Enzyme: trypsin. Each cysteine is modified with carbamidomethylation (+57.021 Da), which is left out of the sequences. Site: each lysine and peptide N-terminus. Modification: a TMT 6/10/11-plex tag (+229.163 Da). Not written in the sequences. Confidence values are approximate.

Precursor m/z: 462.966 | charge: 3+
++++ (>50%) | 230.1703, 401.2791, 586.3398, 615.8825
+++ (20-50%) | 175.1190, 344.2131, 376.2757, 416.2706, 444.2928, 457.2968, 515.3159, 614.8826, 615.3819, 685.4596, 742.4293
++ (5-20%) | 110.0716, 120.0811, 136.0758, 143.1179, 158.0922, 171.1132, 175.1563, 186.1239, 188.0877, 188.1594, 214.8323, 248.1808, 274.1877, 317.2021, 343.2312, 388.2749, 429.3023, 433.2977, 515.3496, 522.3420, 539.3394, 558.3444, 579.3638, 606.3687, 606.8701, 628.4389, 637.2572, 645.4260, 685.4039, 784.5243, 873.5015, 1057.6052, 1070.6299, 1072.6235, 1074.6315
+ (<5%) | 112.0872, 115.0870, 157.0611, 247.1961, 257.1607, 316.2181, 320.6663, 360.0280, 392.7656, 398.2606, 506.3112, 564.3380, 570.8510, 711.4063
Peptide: NLEVGIRK
Probability: 99%
Modified residues: only the fixed ones
Formula: C56[13C]8H113N15[15N]2O16
Calculated monoisotopic mass: 1385.8760 Da
Matched intensity: 45%
Peak assignments: 112.0872 -> imm. R-17 | 230.1703 -> cleaved tag | 316.2181 -> a1 | 343.2312 -> y4-17^2+ | 344.2131 -> b1 | 376.2757 -> y1 | 392.7656 -> y5-17^2+ | 401.2791 -> y5^2+ | 429.3023 -> a2 | 457.2968 -> b2 | 506.3112 -> b7^2+ | 515.3496 -> y2-17 | 522.3420 -> y7^2+ | 558.3444 -> a3 | 586.3398 -> b3 | 628.4389 -> y3-17 | 685.4039 -> b4 | 685.4596 -> y4-17 | 742.4293 -> b5 | 784.5243 -> y5-17